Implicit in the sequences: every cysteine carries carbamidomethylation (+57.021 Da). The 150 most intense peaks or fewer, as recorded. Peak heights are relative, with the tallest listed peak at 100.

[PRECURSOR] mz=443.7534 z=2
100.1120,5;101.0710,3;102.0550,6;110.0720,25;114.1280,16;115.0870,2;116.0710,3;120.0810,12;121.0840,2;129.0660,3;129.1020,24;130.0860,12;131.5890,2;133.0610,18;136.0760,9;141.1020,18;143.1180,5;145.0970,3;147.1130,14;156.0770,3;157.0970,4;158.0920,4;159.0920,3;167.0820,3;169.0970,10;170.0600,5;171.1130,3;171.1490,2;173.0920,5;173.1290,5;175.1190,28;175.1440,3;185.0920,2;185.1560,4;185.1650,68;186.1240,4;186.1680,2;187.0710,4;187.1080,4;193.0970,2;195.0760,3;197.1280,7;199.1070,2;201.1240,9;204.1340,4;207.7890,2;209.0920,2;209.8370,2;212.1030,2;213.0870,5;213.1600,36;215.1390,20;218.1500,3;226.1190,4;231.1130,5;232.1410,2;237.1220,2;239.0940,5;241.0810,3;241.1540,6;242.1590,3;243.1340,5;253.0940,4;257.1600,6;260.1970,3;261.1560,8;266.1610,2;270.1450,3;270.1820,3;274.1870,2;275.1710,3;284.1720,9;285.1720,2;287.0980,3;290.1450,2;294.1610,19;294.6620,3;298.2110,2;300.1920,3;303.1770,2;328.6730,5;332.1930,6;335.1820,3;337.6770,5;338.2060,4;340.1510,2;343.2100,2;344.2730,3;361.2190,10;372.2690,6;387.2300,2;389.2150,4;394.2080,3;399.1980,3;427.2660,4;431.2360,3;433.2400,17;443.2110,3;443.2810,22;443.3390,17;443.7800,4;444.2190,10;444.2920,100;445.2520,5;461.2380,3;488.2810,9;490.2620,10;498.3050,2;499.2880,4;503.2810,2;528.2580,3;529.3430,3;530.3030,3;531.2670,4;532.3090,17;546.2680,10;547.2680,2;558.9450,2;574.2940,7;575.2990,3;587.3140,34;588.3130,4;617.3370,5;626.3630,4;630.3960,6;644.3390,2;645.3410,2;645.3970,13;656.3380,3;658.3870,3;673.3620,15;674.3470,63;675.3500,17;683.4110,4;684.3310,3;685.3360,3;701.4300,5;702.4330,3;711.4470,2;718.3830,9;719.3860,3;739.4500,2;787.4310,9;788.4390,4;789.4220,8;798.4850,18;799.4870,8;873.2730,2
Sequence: VLSPESVR (confident)
PTMs: none; Formula: C38H67N11O13; Calculated mass: 885.4920 Da; Bonds covered: 7 of 7; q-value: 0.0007; Source protein: Protein Rv1367c (Rv1367c, P9WLZ3); Residues: 278-285; Measured neutral mass: 885.492 Da; Order not fixed by the main ion series: none
Peaks accounted for: 185.1650: a2 | 674.3470: y6 | 213.1600: b2 | 587.3140: y5 | 175.1190: y1 | 294.1610: y5++ | 675.3500: y6 isotope | 361.2190: y3 | 490.2620: y4 | 787.4310: y7 | 102.0550: immonium E | 257.1600: y2-NH3 | 328.6730: y6-H2O++ | 337.6770: y6++ | 788.4390: y7 isotope | 158.0920: y1-NH3 | 588.3130: y5 isotope | 294.6620: y5++ isotope | 656.3380: y6-H2O | 300.1920: b3 | 237.1220: y4-NH3++ | 186.1680: a2 isotope | 274.1870: y2 | 343.2100: y3-H2O

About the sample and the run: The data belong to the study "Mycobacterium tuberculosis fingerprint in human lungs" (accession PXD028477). Species in the dataset: Homo sapiens and Mycobacterium tuberculosis H37Rv. The sample: material: exhaled breath condensate; extract: total protein, trypsin digest. The proteins underwent trypsin digestion. The measurements were made on Q Exactive HF-X.